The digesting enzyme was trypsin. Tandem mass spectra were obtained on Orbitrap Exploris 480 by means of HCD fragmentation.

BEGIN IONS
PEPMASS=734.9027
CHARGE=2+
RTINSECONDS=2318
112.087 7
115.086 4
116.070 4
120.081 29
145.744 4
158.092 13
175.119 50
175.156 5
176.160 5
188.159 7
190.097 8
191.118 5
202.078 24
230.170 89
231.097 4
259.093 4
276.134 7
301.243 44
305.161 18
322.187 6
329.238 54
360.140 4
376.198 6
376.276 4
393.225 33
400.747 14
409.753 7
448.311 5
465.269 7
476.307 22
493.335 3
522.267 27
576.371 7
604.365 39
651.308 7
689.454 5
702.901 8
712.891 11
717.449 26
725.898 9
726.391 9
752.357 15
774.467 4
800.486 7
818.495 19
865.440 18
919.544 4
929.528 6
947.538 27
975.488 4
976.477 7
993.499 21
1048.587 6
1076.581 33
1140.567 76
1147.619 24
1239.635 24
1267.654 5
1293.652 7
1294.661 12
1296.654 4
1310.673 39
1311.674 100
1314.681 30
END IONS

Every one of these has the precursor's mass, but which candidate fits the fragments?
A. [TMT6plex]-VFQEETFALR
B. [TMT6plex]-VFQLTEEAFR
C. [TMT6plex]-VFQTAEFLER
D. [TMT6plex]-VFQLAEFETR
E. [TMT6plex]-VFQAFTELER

Option: B; peptide: [TMT6plex]-VFQLTEEAFR. Number of matched b and y ions: 7 for A, 17 for B, 7 for C, 9 for D and 7 for E.

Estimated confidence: 99%
Fragment annotation: 230.170 is whole tag, 1140.567 is y9, 329.238 is b1, 175.119 is y1, 301.243 is a1, 604.365 is b3, 1076.581 is b7, 393.225 is y3, 120.081 is imm. F, 522.267 is y4, 947.538 is b6, 717.449 is b4, 1147.619 is b8, 476.307 is b2, 993.499 is y8, 818.495 is b5, 865.440 is y7, 305.161 is y2-NH3, 752.357 is y6, 158.092 is y1-NH3, 725.898 is p-H2O²⁺, 726.391 is p-NH3²⁺, 276.134 is internal FQ, 800.486 is b5-H2O, 576.371 is a3, 651.308 is y5, 976.477 is y8-NH3, 112.087 is imm. R-NH3, 322.187 is y2, 1048.587 is a7, 376.198 is y3-NH3, 929.528 is b6-H2O, 448.311 is a2, 689.454 is a4, 259.093 is internal EE, 919.544 is a6, 975.488 is y8-H2O, 231.097 is internal TE, 360.140 is internal TEE